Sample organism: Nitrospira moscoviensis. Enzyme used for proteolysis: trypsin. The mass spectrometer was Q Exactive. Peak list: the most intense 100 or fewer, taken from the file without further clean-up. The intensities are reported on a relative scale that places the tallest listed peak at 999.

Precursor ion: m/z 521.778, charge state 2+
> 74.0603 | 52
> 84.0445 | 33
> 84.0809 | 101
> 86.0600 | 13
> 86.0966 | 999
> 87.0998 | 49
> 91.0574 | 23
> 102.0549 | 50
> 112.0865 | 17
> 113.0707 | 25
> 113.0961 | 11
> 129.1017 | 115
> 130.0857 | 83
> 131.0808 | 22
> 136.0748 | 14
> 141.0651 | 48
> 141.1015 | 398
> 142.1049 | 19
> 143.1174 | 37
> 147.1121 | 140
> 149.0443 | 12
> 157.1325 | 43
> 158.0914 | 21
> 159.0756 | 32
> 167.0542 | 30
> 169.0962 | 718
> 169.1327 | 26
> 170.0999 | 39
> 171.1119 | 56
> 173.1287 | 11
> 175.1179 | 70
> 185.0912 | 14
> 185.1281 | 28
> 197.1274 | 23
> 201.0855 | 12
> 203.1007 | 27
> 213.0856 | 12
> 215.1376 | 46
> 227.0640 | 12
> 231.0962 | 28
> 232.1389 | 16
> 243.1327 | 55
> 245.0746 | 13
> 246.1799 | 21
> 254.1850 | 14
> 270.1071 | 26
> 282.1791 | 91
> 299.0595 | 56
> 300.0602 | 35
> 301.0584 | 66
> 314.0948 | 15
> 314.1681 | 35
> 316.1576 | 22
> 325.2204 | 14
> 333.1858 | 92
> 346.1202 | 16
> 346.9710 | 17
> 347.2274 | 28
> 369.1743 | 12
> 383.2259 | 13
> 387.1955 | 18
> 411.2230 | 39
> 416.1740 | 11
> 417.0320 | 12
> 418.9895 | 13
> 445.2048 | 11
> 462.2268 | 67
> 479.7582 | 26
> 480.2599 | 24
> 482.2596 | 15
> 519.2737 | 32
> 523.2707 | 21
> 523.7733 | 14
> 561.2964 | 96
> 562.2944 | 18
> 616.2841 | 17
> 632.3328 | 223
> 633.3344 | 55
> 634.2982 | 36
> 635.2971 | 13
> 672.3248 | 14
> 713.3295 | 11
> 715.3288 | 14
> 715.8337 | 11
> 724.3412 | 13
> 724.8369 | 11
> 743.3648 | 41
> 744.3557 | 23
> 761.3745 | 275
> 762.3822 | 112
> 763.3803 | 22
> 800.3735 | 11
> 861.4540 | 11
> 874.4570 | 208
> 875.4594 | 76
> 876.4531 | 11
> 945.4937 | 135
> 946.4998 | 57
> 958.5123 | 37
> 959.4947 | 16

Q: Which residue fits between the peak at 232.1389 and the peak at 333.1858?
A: The separation is 101.0469, consistent with threonine (T) at residue mass 101.0477.

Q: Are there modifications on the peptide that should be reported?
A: No, nothing to report.

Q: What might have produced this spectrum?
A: PAIEAVETGR
Conf.: firm
Next best: none in contention

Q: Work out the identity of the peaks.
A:
m/z 86.10: immonium L/I
m/z 169.10: b2
m/z 141.10: a2
m/z 761.37: y7
m/z 632.33: y6
m/z 874.46: y8
m/z 945.49: y9
m/z 762.38: y7 M+1
m/z 561.30: y5
m/z 333.19: y3
m/z 282.18: b3
m/z 875.46: y8 M+1
m/z 175.12: y1
m/z 462.23: y4
m/z 946.50: y9 M+1
m/z 171.11: AV internal
m/z 633.33: y6 M+1
m/z 243.13: IE internal
m/z 74.06: immonium T
m/z 102.05: immonium E
m/z 87.10: immonium L/I M+1
m/z 141.07: TG-H2O internal
m/z 215.14: IE-CO internal
m/z 157.13: AI-CO internal
m/z 743.36: y7-H2O
m/z 411.22: b4
m/z 170.10: b2 M+1
m/z 143.12: AV-CO internal
m/z 314.17: AIE internal
m/z 84.04: immonium E-H2O
m/z 159.08: TG internal
m/z 231.10: ET internal
m/z 185.13: AI internal
m/z 203.10: ET-CO internal
m/z 131.08: TG-CO internal
m/z 763.38: y7 M+2
m/z 316.16: y3-NH3
m/z 158.09: y1-NH3
m/z 142.10: a2 M+1
m/z 562.29: y5 M+1
m/z 112.09: immonium R-NH3
m/z 232.14: y2
m/z 482.26: b5
m/z 254.19: a3
m/z 383.23: a4
m/z 201.09: EA internal
m/z 213.09: ET-H2O internal
m/z 445.20: y4-NH3